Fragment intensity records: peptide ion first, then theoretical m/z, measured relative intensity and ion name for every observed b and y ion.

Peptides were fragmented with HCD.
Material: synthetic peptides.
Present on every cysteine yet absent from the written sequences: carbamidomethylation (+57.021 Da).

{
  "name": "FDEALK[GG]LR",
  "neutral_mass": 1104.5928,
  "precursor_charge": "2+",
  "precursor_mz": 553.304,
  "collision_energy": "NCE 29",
  "peakList": {"175.119": [230, "y1"], "263.103": [869, "b2"], "288.203": [410, "y2"], "322.216": [20, "y4++"], "357.735": [30, "y5++"], "392.145": [370, "b3"], "422.256": [40, "y6++"], "463.182": [270, "b4"], "479.769": [80, "y7++"], "530.341": [839, "y3"], "576.266": [40, "b5"], "643.425": [939, "y4"], "714.462": [899, "y5"], "818.404": [60, "b6"], "843.505": [999, "y6"], "931.488": [20, "b7"], "958.532": [669, "y7"]}
}

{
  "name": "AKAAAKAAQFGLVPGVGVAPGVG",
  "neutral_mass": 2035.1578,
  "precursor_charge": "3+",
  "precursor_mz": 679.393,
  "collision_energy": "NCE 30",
  "peakList": {"175.108": [70, "y2"], "200.139": [30, "b2"], "232.129": [40, "y3"], "271.176": [10, "b3"], "329.182": [999, "y4"], "342.214": [20, "b4"], "400.219": [110, "y5"], "413.251": [30, "b5"], "508.288": [20, "b11++"], "541.346": [20, "b6"], "564.830": [90, "b12++"], "612.383": [10, "b7"], "614.364": [140, "b13++"], "683.420": [20, "b8"], "691.401": [60, "b15++"], "740.935": [40, "b16++"], "769.446": [140, "b17++"], "809.452": [30, "y10"], "811.478": [20, "b9"], "818.980": [50, "b18++"], "854.499": [60, "b19++"], "958.547": [20, "b10"], "1128.652": [40, "b12"], "1227.721": [230, "b13"]}
}

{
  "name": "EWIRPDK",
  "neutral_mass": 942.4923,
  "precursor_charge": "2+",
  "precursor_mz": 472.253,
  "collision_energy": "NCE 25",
  "peakList": {"147.113": [454, "y1"], "316.129": [272, "b2"], "359.193": [454, "y3"], "407.732": [454, "y6++"], "515.294": [726, "y4"], "585.314": [182, "b4"], "628.378": [999, "y5"], "797.394": [272, "b6"]}
}

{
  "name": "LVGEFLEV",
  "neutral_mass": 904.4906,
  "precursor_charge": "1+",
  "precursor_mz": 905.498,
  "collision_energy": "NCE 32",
  "peakList": {"213.160": [919, "b2"], "247.129": [238, "y2"], "270.181": [666, "b3"], "360.213": [254, "y3"], "399.224": [904, "b4"], "507.281": [159, "y4"], "546.292": [999, "b5"], "659.376": [349, "b6"], "788.419": [190, "b7"]}
}

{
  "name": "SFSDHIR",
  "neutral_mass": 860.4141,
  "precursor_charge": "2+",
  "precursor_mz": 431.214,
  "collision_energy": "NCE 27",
  "peakList": {"175.119": [80, "y1"], "235.108": [170, "b2"], "270.648": [20, "y4++"], "288.203": [60, "y2"], "314.164": [180, "y5++"], "322.140": [20, "b3"], "387.698": [210, "y6++"], "425.262": [230, "y3"], "540.289": [140, "y4"], "574.226": [20, "b5"], "627.321": [999, "y5"], "774.389": [30, "y6"]}
}

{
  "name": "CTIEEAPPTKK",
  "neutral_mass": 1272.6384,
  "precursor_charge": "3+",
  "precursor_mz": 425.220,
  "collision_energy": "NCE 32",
  "peakList": {"147.113": [100, "y1"], "237.158": [30, "y4++"], "262.086": [230, "b2"], "275.208": [160, "y2"], "285.684": [609, "y5++"], "321.203": [20, "y6++"], "375.170": [210, "b3"], "376.255": [120, "y3"], "450.245": [90, "y8++"], "473.308": [939, "y4"], "504.212": [290, "b4"], "506.787": [30, "y9++"], "564.274": [30, "b10++"], "570.361": [999, "y5"], "633.255": [180, "b5"], "641.398": [80, "y6"], "704.292": [30, "b6"], "770.441": [50, "y7"], "899.483": [70, "y8"]}
}

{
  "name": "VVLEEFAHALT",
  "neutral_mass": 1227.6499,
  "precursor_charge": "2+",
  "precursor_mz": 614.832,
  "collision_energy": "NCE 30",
  "peakList": {"120.066": [110, "y1"], "199.144": [999, "b2"], "233.150": [30, "y2"], "312.228": [140, "b3"], "441.246": [190, "y4"], "463.243": [50, "b8++"], "498.761": [70, "b9++"], "512.283": [90, "y5"], "515.764": [40, "y9++"], "570.313": [20, "b5"], "659.351": [110, "y6"], "788.394": [210, "y7"], "917.436": [250, "y8"], "925.478": [30, "b8"], "996.515": [100, "b9"], "1030.520": [500, "y9"], "1109.599": [30, "b10"], "1129.589": [70, "y10"]}
}

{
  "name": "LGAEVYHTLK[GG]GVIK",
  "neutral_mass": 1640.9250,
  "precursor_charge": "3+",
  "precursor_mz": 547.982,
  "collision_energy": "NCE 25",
  "peakList": {"147.113": [20, "y1"], "171.113": [120, "b2"], "242.150": [30, "b3"], "260.197": [20, "y2"], "371.193": [20, "b4"], "416.287": [20, "y4"], "505.311": [30, "y8++"], "586.843": [80, "y9++"], "636.377": [120, "y10++"], "658.425": [10, "y5"], "691.875": [40, "b12++"], "700.898": [160, "y11++"], "736.417": [380, "y12++"], "764.928": [999, "y13++"], "771.509": [10, "y6"], "872.556": [30, "y7"], "1009.615": [10, "y8"]}
}

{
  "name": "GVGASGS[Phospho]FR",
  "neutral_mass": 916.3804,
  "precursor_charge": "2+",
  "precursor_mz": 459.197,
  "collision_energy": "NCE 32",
  "peakList": {"157.097": [999, "b2"], "175.119": [539, "y1"], "214.119": [909, "b3"], "285.156": [50, "b4"], "317.123": [160, "y5++"], "322.187": [470, "y2"], "352.642": [30, "y6++"], "489.186": [80, "y3"], "546.207": [80, "y4"], "633.239": [450, "y5"], "704.276": [80, "y6"], "743.276": [60, "b8"], "761.298": [669, "y7"]}
}

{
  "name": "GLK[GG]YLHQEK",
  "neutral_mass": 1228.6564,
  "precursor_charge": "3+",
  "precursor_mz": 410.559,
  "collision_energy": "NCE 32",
  "peakList": {"147.113": [330, "y1"], "171.113": [260, "b2"], "271.140": [230, "y4++"], "276.155": [140, "y2"], "327.682": [120, "y5++"], "404.214": [430, "y3"], "409.214": [360, "y6++"], "413.251": [120, "b3"], "530.283": [190, "y7++"], "541.273": [999, "y4"], "542.283": [310, "b8++"], "576.314": [30, "b4"], "586.825": [50, "y8++"], "654.357": [789, "y5"], "817.420": [739, "y6"]}
}

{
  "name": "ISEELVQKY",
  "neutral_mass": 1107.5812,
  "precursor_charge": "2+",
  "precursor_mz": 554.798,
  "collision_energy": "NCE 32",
  "peakList": {"182.081": [320, "y1"], "201.123": [410, "b2"], "310.176": [659, "y2"], "330.166": [60, "b3"], "438.235": [430, "y3"], "459.209": [599, "b4"], "537.303": [360, "y4"], "572.293": [90, "b5"], "650.387": [270, "y5"], "671.361": [40, "b6"], "779.430": [300, "y6"], "908.472": [420, "y7"], "995.504": [999, "y8"]}
}